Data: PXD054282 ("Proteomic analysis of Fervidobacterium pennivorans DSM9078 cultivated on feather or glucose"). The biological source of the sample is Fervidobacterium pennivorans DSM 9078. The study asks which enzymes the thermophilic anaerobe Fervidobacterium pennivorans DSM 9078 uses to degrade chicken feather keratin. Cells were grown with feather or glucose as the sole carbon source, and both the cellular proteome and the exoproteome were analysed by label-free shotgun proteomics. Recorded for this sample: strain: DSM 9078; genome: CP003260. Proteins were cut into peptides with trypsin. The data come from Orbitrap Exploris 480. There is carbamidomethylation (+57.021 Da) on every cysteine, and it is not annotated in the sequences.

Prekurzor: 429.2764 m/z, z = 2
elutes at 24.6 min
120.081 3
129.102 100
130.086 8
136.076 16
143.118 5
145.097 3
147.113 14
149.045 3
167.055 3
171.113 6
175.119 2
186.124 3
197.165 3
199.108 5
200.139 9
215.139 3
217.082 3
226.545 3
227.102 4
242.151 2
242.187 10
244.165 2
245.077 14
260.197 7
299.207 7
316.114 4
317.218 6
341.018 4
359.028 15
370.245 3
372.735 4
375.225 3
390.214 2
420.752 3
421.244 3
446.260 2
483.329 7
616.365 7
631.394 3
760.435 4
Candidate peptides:
- KIGEILGK (prob. 0.50)
- KLGLELGK (prob. 0.10)
More than one sequence is compatible with the scan.
Precursor neutral mass: 856.538 Da
Peak identities (first sequence):
- 129.102: y1-H2O
- 130.086: y1-NH3
- 147.113: y1
- 186.124: y2-H2O
- 242.187: b2
- 299.207: b3
- 317.218: y3
- 616.365: y6